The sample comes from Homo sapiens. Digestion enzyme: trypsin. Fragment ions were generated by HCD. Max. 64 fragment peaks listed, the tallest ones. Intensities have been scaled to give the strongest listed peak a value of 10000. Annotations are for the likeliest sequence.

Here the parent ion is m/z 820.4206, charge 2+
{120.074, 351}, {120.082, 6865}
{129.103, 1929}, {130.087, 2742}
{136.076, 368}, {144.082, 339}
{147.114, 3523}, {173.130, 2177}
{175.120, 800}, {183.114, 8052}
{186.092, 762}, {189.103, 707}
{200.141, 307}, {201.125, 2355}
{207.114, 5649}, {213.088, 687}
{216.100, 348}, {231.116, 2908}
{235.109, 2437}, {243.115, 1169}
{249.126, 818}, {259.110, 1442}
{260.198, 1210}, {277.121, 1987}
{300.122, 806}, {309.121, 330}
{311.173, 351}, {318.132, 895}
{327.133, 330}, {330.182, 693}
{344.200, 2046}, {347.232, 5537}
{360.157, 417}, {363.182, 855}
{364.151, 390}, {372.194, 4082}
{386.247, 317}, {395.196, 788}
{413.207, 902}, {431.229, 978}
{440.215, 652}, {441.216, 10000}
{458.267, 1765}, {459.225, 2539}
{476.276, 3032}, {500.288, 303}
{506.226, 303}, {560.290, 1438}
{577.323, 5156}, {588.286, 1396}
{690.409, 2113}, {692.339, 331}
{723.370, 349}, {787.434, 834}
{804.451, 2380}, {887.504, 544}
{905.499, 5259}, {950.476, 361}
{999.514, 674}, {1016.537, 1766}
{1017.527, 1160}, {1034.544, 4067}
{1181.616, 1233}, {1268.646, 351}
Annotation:
y1 +K 147.114
y2 +I 260.198
y3 +S 347.232
y4 +E 476.276
y5 +T 577.323
y6 +L 690.409
y7 +N 804.451
y8 +T 905.499
y9 +E 1034.544
y10 +F 1181.616
y11 +S 1268.646
b2 +[Gln->pyro-Glu]-QF 259.110
b3 +L 372.194
b4 +S 459.225
y1-H2O 129.103
y1-NH3 130.087
y4-H2O 458.267
y9-H2O 1016.537
b4-H2O 441.216
b5-H2O 588.286
a2 231.116
a3 344.200
a4 431.229
internal LS-CO 173.130
internal LS-H2O 183.114
internal LS 201.125
internal SF-CO 207.114
internal TN 216.100
internal SF 235.109
internal FE-CO 249.126
internal FE 277.121
internal TES-H2O 300.122
internal TES 318.132
internal SFE 364.151
imm. F 120.082
Candidate peptides:
1. [Gln->pyro-Glu]-QFLSFETNLTESIK: very high, 99%
PTMs: cyclisation to pyroglutamate on the N-terminus
Measured neutral mass: 1638.827 Da
Residues the ladder does not order: Q1-F2